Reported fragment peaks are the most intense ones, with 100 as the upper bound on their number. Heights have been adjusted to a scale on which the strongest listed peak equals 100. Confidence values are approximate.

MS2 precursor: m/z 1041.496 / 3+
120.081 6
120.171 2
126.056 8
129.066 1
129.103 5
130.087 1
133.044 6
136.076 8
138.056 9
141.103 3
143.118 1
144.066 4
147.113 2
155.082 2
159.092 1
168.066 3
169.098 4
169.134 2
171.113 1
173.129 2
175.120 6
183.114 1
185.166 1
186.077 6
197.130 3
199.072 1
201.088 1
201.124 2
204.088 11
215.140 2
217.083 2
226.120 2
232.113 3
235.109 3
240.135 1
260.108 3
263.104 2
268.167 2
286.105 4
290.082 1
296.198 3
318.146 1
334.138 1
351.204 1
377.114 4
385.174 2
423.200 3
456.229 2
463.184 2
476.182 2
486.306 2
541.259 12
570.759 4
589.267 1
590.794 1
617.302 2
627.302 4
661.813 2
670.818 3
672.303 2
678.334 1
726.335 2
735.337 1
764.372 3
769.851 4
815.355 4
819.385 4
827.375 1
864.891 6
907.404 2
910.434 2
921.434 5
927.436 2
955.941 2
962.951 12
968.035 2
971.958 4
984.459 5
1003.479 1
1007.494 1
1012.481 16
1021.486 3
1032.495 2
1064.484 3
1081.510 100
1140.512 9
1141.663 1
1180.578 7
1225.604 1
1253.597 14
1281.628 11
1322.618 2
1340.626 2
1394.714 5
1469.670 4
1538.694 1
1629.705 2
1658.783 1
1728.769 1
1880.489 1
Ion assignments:
175.120	y(1) +R
617.302	y(5)
764.372	y(6) +F
927.436	y(7) +Y
984.459	y(8) +G
1081.510	y(9) +P
541.259	y(9)²⁺
1180.578	y(10) +V
590.794	y(10)²⁺
1281.628	y(11) +T
1394.714	y(12) +I
263.104	b(2) +DF
334.138	b(3) +A
463.184	b(4) +E
827.375	b(7) +INH
1140.512	b(10) +GQQ
570.759	b(10)²⁺
1253.597	b(11) +I
627.302	b(11)²⁺
1340.626	b(12) +S
670.818	b(12)²⁺
1469.670	b(13) +E
735.337	b(13)²⁺
1629.705	b(14) +C(+57.02)
815.355	b(14)²⁺
1728.769	b(15) +V
864.891	b(15)²⁺
921.434	b(16)²⁺ +I
971.958	b(17)²⁺ +T
1021.486	b(18)²⁺ +V
1064.484	y(9)-NH3
672.303	b(6)-H2O
1322.618	b(12)-H2O
661.813	b(12)-H2O²⁺
726.335	b(13)-H2O²⁺
962.951	b(17)-H2O²⁺
1012.481	b(18)-H2O²⁺
235.109	a(2)
1225.604	a(11)
155.082	internal PG
169.134	internal VP-CO
173.129	internal IS-CO
183.114	internal IS-H2O
197.130	internal VP
199.072	internal SE-H2O
201.088	internal AE
201.124	internal IS
215.140	internal IT
217.083	internal SE
232.113	internal C(+57.02)V-CO
260.108	internal C(+57.02)V
290.082	internal EC(+57.02)
318.146	internal PGY
377.114	internal SEC(+57.02)
476.182	internal SEC(+57.02)V
120.081	F immonium
133.044	C(cam) immonium
136.076	Y immonium
Possible peptides:
1) DFAEINHGQQISEC(+57.02)VITVPGYFNQAER [99%]
Modifications: carbamidomethylation on C14; Elemental formula: C136H204N38O45S; Calculated mass: 3121.4563 Da; Share of listed intensity explained: 74%; Cleavages seen: 18 of 26; From protein: Hypoxia up-regulated protein 1 (101746297, A0A1L6UW57); Order not fixed by the main ion series: D1-F2, I5-H7, G8-Q10, N23-E26

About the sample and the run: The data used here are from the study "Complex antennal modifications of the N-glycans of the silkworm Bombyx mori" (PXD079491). Taxonomy: Bombyx mori. Recorded for this sample: extract: HILIC glycopeptide enrichment, trypsin in-solution digest. Proteolytic enzyme: trypsin. The spectra come from Q Exactive HF, and fragmentation was by HCD.